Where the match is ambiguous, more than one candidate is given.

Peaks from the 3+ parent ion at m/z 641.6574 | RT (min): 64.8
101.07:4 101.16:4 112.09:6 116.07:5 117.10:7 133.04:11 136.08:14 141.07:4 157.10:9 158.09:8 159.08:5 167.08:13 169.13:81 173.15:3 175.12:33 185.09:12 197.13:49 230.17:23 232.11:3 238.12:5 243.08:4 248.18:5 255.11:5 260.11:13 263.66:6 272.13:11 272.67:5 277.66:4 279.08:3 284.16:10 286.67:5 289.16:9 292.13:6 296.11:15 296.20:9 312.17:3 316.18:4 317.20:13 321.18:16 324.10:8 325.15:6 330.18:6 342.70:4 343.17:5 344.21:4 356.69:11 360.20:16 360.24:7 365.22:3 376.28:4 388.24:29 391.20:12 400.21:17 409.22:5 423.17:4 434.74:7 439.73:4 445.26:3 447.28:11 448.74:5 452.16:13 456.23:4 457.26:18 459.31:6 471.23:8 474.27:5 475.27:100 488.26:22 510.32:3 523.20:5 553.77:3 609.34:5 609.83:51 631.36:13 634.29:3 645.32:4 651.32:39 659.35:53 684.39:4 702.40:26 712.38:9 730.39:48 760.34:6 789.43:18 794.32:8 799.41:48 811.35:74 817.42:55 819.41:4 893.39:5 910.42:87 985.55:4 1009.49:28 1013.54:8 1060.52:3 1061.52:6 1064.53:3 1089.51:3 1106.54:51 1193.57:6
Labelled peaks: 175.12 y1; 289.16 y2; 360.20 y3; 488.26 y4; 651.32 y5; 811.35 y6; 910.42 y7; 1009.49 y8; 1106.54 y9; 553.77 y9++; 1193.57 y10; 317.20 b1; 388.24 b2; 475.27 b3; 659.35 b5; 730.39 b6; 817.42 b7; 1013.54 b9; 158.09 y1-NH3; 272.13 y2-NH3; 343.17 y3-NH3; 471.23 y4-NH3; 634.29 y5-NH3; 794.32 y6-NH3; 893.39 y7-NH3; 1089.51 y9-NH3; 457.26 b3-H2O; 712.38 b6-H2O; 799.41 b7-H2O; 360.24 a2; 447.28 a3; 631.36 a5; 702.40 a6; 789.43 a7; 985.55 a9; 141.07 int. AS-H2O; 157.10 int. SP-CO; 159.08 int. AS; 167.08 int. SP-H2O; 169.13 int. PV-CO; 185.09 int. SP; 197.13 int. PV; 232.11 int. VC[Carbamidomethyl]-CO; 260.11 int. VC[Carbamidomethyl]; 284.16 int. SPV; 292.13 int. YQ; 296.11 int. C[Carbamidomethyl]Y-CO; 296.20 int. PVV; 324.10 int. C[Carbamidomethyl]Y; 423.17 int. VC[Carbamidomethyl]Y; 452.16 int. C[Carbamidomethyl]YQ; 456.23 int. PVVC[Carbamidomethyl]; 523.20 int. C[Carbamidomethyl]YQA; 101.07 imm Q; 112.09 imm R-NH3; 133.04 imm C(cam); 136.08 imm Y; 230.17 cleaved tag
Best hit: [TMT6plex]-SASPSASPVVC[Carbamidomethyl]YQANR
Conf.: high
Other possibilities: none found
PTMs: a TMT 6/10/11-plex tag on the N-terminus and carbamidomethylation on C11 | Molecular formula: C78[13C]4H132N23[15N]O27S | Matched intensity: 81% | Cleavages seen: 14 of 15 | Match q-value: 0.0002 | Source protein: Follistatin-related protein 1 (Fstl1, Q62356) | Precursor neutral mass: 1921.950 Da | Order not shown by the fragments: P4-S5

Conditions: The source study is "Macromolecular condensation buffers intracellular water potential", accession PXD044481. Sample origin: Mus musculus. Sample conditions: material: primary lung fibroblasts; tmt channels: control, hypoosmotic, hyperosmotic, low temperature, high temperature (duplicates) mixed in one run. Digest: trypsin. Which instrument and fragmentation? Q Exactive and HCD.